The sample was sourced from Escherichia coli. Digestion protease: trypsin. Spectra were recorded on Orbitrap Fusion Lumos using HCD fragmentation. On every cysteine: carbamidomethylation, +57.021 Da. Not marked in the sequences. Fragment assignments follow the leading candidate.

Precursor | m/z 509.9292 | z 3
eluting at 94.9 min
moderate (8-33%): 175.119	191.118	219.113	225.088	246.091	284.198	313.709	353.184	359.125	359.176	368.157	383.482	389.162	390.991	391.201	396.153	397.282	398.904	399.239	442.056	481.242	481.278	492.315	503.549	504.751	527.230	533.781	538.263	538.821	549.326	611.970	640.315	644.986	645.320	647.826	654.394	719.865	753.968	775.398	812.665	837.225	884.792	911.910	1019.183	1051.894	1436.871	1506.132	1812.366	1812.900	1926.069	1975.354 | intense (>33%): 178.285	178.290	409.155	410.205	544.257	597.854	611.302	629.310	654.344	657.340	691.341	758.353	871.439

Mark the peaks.
391.201 is y4, 629.310 is y6 +TH, 758.353 is y7 +E, 871.439 is y8 +L, 246.091 is b2 +MN, 359.176 is b3 +I, 544.257 is b5 +GQ, 657.340 is b6 +I, 654.344 is b12++, 719.865 is b13++ +M, 611.302 is y6-H2O, 527.230 is b5-NH3, 640.315 is b6-NH3, 368.157 is internal ETH, 481.242 is internal LETH

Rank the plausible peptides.
* MNIGQILETHLGMA (confidence 99%)

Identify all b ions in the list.
b2, b3, b5, b6, b12 and b13.

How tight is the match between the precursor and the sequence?
The error is +4.7 ppm relative to the theoretical m/z of 509.9268.

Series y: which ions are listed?
y4, y6, y7 and y8.